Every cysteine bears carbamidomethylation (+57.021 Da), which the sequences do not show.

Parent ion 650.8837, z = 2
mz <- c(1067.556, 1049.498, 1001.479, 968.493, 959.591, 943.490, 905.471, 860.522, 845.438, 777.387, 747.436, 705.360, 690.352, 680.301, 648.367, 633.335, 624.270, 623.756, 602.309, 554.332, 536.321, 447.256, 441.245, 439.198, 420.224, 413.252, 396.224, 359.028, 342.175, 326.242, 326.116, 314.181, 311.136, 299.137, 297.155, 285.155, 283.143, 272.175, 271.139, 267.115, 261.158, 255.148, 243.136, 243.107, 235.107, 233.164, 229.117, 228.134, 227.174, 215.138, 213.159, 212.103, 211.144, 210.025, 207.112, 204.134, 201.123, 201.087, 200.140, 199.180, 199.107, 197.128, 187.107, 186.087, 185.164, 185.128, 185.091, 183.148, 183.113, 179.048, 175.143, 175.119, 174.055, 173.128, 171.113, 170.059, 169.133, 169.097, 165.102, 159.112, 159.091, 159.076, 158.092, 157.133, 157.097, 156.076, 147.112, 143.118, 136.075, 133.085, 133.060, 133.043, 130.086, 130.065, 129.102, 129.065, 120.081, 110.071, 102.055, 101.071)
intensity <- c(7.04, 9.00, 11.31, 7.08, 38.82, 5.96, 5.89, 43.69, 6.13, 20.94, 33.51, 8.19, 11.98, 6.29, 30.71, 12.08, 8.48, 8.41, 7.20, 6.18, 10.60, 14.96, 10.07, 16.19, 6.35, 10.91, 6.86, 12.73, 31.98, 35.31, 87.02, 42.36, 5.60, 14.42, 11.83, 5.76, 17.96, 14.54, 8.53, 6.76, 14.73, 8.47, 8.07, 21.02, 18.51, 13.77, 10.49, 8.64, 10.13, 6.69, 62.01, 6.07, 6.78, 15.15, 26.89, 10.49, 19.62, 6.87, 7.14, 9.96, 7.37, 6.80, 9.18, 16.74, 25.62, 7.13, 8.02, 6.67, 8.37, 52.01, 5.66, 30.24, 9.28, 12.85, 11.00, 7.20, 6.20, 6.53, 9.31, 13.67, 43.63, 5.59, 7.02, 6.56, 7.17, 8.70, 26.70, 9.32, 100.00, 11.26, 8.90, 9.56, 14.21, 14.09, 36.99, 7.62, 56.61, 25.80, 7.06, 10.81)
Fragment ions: 860.522 [y8] | 314.181 [a5] | 959.591 [y9] | 747.436 [y7] | 342.175 [b5] | 648.367 [y6] | 175.119 [y1] | 243.107 [b4] | 186.087 [b3] | 413.252 [a6] | 101.071 [a2] | 536.321 [b7-18] | 441.245 [b6] | 129.065 [b2] | 158.092 [a3] | 554.332 [b7]
Interpretation: AGGGVVLVSSSIVR [very strong, 99%]
Formula: C56H101N17O18
Calculated monoisotopic mass: 1299.7510 Da
Matched intensity: 22%
Species: Arabidopsis thaliana
Order not shown by the fragments: A1-G2, S9-V13

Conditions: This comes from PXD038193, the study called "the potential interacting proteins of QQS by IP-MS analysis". Organism(s): Arabidopsis thaliana. Sample conditions: material: anthers; time: flower stage 12-15; genotype: wild type; extract: anti-FLAG immunoprecipitation. The enzyme used for digestion was trypsin. The peptide ions were fragmented by HCD; the mass spectrometer was LTQ.